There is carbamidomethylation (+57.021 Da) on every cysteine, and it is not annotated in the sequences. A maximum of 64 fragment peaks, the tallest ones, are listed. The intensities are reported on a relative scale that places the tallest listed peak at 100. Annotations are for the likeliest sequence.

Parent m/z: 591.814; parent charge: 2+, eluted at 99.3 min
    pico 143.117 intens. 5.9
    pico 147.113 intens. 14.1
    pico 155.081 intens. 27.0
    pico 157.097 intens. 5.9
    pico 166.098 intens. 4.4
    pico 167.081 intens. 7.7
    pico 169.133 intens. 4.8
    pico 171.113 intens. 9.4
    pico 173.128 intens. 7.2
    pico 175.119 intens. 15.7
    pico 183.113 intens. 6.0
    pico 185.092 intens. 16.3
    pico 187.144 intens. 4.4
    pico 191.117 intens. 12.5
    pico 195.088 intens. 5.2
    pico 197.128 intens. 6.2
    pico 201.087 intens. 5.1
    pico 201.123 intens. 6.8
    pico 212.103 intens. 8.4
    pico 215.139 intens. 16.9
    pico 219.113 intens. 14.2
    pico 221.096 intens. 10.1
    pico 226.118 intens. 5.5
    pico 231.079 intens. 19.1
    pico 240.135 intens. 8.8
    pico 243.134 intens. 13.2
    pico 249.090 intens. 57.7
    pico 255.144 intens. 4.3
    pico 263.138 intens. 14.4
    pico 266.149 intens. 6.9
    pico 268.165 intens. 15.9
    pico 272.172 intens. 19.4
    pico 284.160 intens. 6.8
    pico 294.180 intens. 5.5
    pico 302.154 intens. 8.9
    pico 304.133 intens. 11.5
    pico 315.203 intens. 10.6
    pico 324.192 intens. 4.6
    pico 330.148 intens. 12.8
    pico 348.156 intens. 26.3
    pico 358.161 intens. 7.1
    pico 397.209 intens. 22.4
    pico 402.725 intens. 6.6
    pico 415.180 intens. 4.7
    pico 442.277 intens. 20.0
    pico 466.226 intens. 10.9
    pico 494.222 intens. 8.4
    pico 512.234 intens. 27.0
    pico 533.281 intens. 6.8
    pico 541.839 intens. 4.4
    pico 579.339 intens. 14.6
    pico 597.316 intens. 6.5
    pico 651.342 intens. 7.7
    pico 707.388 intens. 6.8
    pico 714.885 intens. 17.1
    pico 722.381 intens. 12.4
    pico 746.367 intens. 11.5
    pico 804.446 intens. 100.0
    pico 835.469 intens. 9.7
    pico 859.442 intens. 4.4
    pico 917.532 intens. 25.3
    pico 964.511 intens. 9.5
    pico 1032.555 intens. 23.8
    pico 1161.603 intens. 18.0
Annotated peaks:
y1 +R 175.119
y5 651.342
y6 +A 722.381
y7 +L 835.469
y8 +E 964.511
b2 +FA 219.113
b3 +E 348.156
b3-H2O 330.148
a2 191.117
First choice: FAELAQ[Deamidated]IYAR (70%) or anything else (30%)
Observed mass: 1181.613 Da

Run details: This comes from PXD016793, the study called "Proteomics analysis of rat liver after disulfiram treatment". The sample derives from Rattus norvegicus. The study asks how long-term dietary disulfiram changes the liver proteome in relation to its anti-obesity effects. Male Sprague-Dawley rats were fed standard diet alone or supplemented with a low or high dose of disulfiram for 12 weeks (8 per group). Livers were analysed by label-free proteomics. The sample: strain: Sprague-Dawley; material: liver; treatment: none (standard diet alone); dose: 0 mg/kg body weight; medium: standard diet; time: 12 weeks. enzyme=trypsin. Instrument = Q Exactive; fragmentation = HCD.